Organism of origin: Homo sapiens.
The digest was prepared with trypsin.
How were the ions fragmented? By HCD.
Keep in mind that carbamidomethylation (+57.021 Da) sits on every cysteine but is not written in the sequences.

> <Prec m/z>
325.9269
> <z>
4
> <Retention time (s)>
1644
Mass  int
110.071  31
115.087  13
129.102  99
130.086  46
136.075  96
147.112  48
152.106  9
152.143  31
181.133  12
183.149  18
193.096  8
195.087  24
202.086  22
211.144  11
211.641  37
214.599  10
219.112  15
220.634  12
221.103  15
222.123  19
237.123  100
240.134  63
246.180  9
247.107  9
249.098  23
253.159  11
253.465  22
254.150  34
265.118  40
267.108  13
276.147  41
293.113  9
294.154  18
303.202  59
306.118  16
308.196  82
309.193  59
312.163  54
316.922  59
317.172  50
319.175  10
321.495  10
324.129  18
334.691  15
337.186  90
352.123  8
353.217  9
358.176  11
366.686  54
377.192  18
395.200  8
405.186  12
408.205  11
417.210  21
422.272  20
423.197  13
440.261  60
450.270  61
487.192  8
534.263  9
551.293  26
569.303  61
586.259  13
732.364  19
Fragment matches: 147.112: y1 +K | 246.180: y2 +V | 303.202: y3 +G | 152.106: y3 2+ | 440.261: y4 +H | 220.634: y4 2+ | 569.303: y5 +E | 732.364: y6 +Y | 366.686: y6 2+ | 417.210: y7 2+ +T | 129.102: y1-H2O | 130.086: y1-NH3 | 551.293: y5-H2O | 276.147: y5-H2O 2+ | 358.176: y6-NH3 2+ | 408.205: y7-H2O 2+ | 240.134: b2-H2O | 337.186: b3-H2O | 450.270: b4-H2O | 183.149: int PL-CO | 195.087: int HG | 211.144: int PL | 237.123: int TY-CO | 247.107: int TY-H2O | 249.098: int EH-H2O | 265.118: int TY | 267.108: int EH | 293.113: int YE | 294.154: int HGV | 306.118: int EHG-H2O | 324.129: int EHG | 423.197: int EHGV | 487.192: int YEHG | 110.071: immonium H | 136.075: immonium Y
Possible sequences:
  EKPLTYEHGVK (confidence 0.99)
Modified residues: none; Calculated monoisotopic mass: 1299.6823 Da; Bonds covered: 7 of 10; Source protein: Rho-related GTP-binding protein RhoJ (RHOJ, Q9H4E5); Residues: 152-162; Observed mass: 1299.678 Da